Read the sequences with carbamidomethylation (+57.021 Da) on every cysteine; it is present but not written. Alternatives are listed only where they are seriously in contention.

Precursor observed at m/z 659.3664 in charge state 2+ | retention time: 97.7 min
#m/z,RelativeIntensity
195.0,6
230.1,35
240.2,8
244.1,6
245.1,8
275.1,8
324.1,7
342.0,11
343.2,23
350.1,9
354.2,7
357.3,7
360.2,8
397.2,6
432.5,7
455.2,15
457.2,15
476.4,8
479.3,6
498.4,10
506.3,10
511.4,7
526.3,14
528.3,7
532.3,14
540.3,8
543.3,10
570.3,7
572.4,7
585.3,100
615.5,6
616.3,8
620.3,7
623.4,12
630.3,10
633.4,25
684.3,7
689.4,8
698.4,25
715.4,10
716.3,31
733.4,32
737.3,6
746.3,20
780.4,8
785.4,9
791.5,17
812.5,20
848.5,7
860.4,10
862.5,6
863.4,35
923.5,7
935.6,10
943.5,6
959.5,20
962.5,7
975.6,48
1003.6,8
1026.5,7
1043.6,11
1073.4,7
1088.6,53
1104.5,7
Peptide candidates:
#1 TQIYNLPNVQK (near certain)
PTMs: none
Formula: C59H96N16O18
Monoisotopic mass: 1316.7089 Da
Precursor mass error: +7.1 ppm
Cleavages seen: 6 of 10
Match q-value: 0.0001
Order not fixed by the main ion series: T1-Q2, P7-V9, Q10-K11
Assigned peaks: 230.1 -> b2; 275.1 -> y2; 343.2 -> b3; 506.3 -> b4; 585.3 -> y5; 620.3 -> b5; 698.4 -> y6; 715.4 -> b6-H2O; 716.3 -> b6-NH3; 733.4 -> b6; 812.5 -> y7; 975.6 -> y8; 1026.5 -> b9-NH3; 1043.6 -> b9; 1088.6 -> y9

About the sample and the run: Taxon: Leishmania donovani. The protease here was trypsin. The spectra were recorded on LTQ Orbitrap Velos. Fragment tolerance: 0.5 m/z.